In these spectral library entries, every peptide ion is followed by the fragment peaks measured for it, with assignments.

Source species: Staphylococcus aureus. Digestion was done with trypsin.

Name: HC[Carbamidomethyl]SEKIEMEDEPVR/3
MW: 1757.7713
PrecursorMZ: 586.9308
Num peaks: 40
129.102 100
130.086 22
136.076 80
147.113 30
175.119 27 y(1)
207.113 50
235.108 40
243.080 17
244.165 18
260.106 19
291.166 16
298.096 38 b(2)
371.239 35 y(3)
400.255 18
442.700 16 b(7)^2+
500.282 49 y(4)
514.172 32 b(4)
596.774 16
615.311 43 y(5)
642.262 28 b(5)
652.320 26
653.786 23
654.291 25
655.373 30
685.393 27
689.336 19
705.895 48
735.400 24
744.350 51 y(6)
750.917 29
754.824 21
762.438 25
811.364 22 y(13)^2+
813.486 21
830.926 19
875.395 44 y(7)
912.550 22
961.481 21
1004.432 54 y(8)
1117.520 16 y(9)
Match probability: 99%

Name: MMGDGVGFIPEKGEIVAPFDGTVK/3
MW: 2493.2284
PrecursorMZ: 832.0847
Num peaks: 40
173.130 18
187.091 70
190.073 12
227.103 14 PE internal
235.094 69 a(2)
263.089 26 b(2)
304.097 10 MGD internal
320.110 9 b(3)
355.198 30 PEK internal
382.204 13 y(7)^2+
404.251 35 y(4)
432.190 12
435.136 13 b(4)
460.187 11
515.229 12
519.278 10 y(5)
541.260 18 PEKGE internal
563.235 17
654.350 29 PEKGEI internal
680.877 15 y(13)^2+
725.391 15
745.397 10 y(14)^2+
753.417 27
763.401 100 y(7)
793.928 74 y(15)^2+
824.456 27
825.449 8
834.439 67 y(8)
850.470 17 y(16)^2+
933.506 42 y(9)
952.516 41 y(18)^2+
1002.554 11
1030.561 19 y(20)^2+
1046.592 27 y(10)
1116.588 46 y(22)^2+
1182.107 12 y(23)^2+
1183.605 13
1232.658 39 y(12)
1360.750 11 y(13)
1586.849 70 y(15)
Match probability: 99%

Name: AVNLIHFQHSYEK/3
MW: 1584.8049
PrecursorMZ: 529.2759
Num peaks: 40
110.072 36 immonium H
120.081 57 immonium F
127.087 16
129.103 79 y(1)-18
130.086 16 y(1)-17
136.076 64 immonium Y
143.118 100 a(2)
145.097 37
147.113 25 y(1)
169.098 8
171.113 26 b(2)
173.093 17
175.120 8
177.102 11
199.181 9
200.139 34 NL-28 internal
201.124 11
205.099 9
228.135 26 NL internal
240.135 8
244.093 9
249.160 18
258.144 14 y(2)-18
263.105 8
316.112 8
320.125 16
459.330 8
526.251 8 y(4)
538.251 20 y(8)^2+
594.800 11 y(9)^2+
699.856 10
708.361 45 y(11)^2+
802.477 18
938.441 23 y(7)
953.506 9
965.535 15
1075.497 30 y(8)
1096.579 9
1188.556 9
1211.600 11
Match probability: 99%

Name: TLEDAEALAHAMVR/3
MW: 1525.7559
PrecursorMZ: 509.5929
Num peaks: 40
110.072 4 immonium H
120.081 4
129.103 5
142.123 3
143.118 5
159.076 3 DA-28 internal
169.133 3
175.119 7 y(1)
187.072 4 DA internal
187.144 100 a(2)
201.087 8 AE internal
215.139 18 b(2)
227.067 4 ED-18 internal
245.077 8 ED internal
272.123 6 AEA internal
298.103 6 EDA-18 internal
307.166 5 y(5)^2+
316.114 10 EDA internal
342.685 4 y(6)^2+
387.151 5 DAEA internal
399.226 4 y(7)^2+
405.229 5 y(3)
427.146 5
434.745 8 y(8)^2+
445.155 3 EDAE internal
476.266 14 y(4)
490.261 3 y(9)-18^2+
498.184 5
499.266 5 y(9)^2+
516.193 3
534.785 8 y(10)^2+
592.299 9 y(11)^2+
613.324 24 y(5)
647.815 8 y(12)-18^2+
656.820 14 y(12)^2+
684.361 34 y(6)
797.446 21 y(7)
868.483 20 y(8)
997.526 7 y(9)
1068.555 4 y(10)
Match probability: 99%

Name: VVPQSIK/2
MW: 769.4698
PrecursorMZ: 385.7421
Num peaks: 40
55.055 3
68.592 2
68.596 2
70.066 14 immonium P
72.082 92 immonium V
84.045 2 immonium Q-17
84.081 10 immonium K-17
86.097 7 immonium L/I
115.087 2
129.102 22 y(1)-18
130.086 5 y(1)-17
141.066 2
147.113 10 y(1)
159.076 2
171.149 100 a(2)
173.129 2
175.119 2
198.124 2 PQ-28 internal
199.144 23 b(2)
216.135 2
226.119 11 PQ internal
240.134 4
278.161 2 y(5)-17^2+
286.674 48 y(5)^2+
295.141 4 PQS-18 internal
313.151 13 PQS internal
347.229 13 y(3)
376.732 2
377.224 3
380.229 2
398.240 4
408.225 8
426.234 6 PQSI internal
442.278 3
458.261 2 y(4)-17
475.296 3
537.304 2
554.330 2 y(5)-18
570.373 2
572.341 58 y(5)
Match probability: 98%